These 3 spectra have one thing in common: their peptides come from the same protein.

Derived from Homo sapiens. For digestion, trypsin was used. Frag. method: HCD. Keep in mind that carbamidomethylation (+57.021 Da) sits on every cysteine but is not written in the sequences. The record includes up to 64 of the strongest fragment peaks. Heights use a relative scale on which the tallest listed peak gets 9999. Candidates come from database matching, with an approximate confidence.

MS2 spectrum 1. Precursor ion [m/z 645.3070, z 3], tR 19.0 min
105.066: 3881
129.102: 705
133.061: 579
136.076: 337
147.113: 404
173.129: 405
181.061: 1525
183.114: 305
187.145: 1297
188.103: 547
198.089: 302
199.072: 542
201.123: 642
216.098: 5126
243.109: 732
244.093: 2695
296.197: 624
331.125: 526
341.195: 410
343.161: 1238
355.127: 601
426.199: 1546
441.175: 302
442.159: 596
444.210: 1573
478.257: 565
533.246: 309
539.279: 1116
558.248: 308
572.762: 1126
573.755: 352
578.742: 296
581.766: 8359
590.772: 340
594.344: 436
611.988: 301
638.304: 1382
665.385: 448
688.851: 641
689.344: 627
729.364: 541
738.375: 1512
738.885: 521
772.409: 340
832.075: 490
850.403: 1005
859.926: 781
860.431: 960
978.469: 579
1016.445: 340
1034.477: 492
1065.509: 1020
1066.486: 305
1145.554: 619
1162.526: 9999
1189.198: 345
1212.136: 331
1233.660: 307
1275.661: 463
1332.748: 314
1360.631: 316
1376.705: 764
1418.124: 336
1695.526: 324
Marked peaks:
147.113	y1
341.195	y3
478.257	y4
533.246	y9++
1162.526	y10
581.766	y10++
638.304	y11++
738.375	y13++
216.098	b2
331.125	b3
558.248	b5
129.102	y1-H2O
572.762	y10-H2O++
729.364	y13-H2O++
198.089	b2-H2O
199.072	b2-NH3
441.175	b4-H2O
442.159	b4-NH3
188.103	a2
173.129	int. VT-CO
183.114	int. VT-H2O
201.123	int. VT
244.093	int. QN[+0.9840]
343.161	int. N[+0.9840]QV
444.210	int. N[+0.9840]QVT
Leading candidate: SQN[+0.9840]QVTIPSQDQEHGHK (95%)

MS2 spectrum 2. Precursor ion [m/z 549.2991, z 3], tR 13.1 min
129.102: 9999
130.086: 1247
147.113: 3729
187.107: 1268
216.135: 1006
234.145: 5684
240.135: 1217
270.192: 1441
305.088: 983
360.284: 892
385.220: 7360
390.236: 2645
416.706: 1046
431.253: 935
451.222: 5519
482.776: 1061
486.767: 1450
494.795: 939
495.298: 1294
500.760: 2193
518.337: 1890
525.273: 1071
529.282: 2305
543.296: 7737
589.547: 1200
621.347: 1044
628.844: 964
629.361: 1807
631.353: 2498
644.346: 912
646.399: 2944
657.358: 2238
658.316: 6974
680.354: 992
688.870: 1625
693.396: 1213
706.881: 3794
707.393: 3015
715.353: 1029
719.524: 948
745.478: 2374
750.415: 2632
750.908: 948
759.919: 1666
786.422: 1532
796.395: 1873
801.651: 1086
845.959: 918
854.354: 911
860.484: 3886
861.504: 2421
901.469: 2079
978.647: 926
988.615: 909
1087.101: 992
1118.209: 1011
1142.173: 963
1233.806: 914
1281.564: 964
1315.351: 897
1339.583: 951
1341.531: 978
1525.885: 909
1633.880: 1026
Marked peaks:
147.113	y1
234.145	y2
390.236	y4
518.337	y5
646.399	y6
860.484	y8
494.795	y9++
631.353	y12++
270.192	b2
385.220	b3
529.282	b5
658.316	b6
786.422	b7
451.222	b8++
500.760	b9++
628.844	b11++
706.881	b13++
129.102	y1-H2O
130.086	y1-NH3
216.135	y2-H2O
187.107	y4-NH3++
629.361	y6-NH3
680.354	y13-NH3++
543.296	parent-H2O+++
Leading candidate: RLN[+0.9840]SGEKDVQKGVSK (99%)

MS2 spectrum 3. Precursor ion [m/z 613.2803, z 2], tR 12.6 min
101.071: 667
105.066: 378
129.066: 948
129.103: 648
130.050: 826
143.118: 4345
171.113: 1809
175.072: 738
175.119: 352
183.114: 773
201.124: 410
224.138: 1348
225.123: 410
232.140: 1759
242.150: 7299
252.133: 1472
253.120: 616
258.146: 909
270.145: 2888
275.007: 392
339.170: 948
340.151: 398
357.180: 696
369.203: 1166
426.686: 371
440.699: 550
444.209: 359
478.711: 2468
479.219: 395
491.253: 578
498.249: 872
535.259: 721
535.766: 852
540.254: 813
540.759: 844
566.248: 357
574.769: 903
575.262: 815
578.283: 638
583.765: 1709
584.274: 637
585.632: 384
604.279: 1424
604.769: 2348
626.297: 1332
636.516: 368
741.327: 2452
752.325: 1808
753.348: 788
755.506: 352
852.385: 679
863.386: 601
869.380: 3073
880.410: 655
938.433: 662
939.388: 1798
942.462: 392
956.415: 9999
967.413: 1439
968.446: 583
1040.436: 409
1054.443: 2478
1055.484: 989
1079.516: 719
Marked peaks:
175.119	y1
232.140	y2
369.203	y3
498.249	y4
626.297	y5
741.327	y6
869.380	y7
956.415	y8
478.711	y8++
535.259	y9++
270.145	b2
357.180	b3
426.686	y7-NH3++
939.388	y8-NH3
252.133	b2-H2O
253.120	b2-NH3
339.170	b3-H2O
340.151	b3-NH3
129.066	a1
242.150	a2
604.279	parent-H2O++
604.769	parent-NH3++
183.114	int. LS-H2O
201.124	int. LS
444.209	int. LSQD
101.071	Q immonium
535.766	y9++ M+1
Leading candidate: [+42.0106]-NLSQDQEHGR (99%)

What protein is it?
Semenogelin-2 (SEMG2, Q02383).

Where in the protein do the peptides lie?
NLSQDQEHGR (272-281), RLNSGEKDVQKGVSK (417-431), SQNQVTIPSQDQEHGHK (446-462).

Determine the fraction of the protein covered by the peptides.
Sequence coverage: 42/582 residues, 7%.